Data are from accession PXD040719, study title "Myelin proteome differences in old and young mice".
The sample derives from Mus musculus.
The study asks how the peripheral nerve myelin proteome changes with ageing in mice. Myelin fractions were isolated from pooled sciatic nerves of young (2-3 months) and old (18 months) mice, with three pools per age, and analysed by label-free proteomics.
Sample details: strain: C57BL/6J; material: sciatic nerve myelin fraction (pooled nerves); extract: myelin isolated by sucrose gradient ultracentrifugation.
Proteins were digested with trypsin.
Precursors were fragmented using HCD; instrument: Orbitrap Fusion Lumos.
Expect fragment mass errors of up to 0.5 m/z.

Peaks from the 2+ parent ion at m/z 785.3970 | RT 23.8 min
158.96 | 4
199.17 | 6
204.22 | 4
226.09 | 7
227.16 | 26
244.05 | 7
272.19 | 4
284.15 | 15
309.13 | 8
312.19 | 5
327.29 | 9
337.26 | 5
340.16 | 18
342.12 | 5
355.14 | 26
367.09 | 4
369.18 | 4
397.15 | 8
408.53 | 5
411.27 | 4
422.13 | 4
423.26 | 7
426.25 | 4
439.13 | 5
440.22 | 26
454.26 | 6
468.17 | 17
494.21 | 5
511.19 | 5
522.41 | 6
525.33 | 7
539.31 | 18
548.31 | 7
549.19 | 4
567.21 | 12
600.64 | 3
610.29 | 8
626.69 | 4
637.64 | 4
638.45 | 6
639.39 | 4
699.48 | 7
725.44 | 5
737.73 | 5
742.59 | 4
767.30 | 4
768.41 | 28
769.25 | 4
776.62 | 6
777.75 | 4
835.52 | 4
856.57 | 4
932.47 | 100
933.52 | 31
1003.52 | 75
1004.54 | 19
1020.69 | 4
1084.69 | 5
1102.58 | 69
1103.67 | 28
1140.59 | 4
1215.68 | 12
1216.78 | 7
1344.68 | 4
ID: AGPEIVAPSAEGTAGSR, high
Mods: none
Elemental formula: C65H108N20O25
Monoisotopic mass: 1568.7794 Da
Error: -0.0 ppm
Intensity explained: 61%
Bond coverage: 7 of 16
Peptide ends: one end was not made by the enzyme
Stretches of unproven order: A1-P3, S9-E11, G12-R17
Peak annotations: {"y10": 932.47, "y11": 1003.52, "y12": 1102.58, "y10 isotope": 933.52, "y12 isotope": 1103.67, "b4": 355.14, "a5": 440.22, "a6": 539.31, "b5": 468.17, "b6": 567.21, "y13": 1215.68, "a4": 327.29, "a7": 610.29, "y6": 548.31, "b3": 226.09, "y13 isotope": 1216.78, "b7": 638.45, "b4-H2O": 337.26, "y9": 835.52, "y14": 1344.68}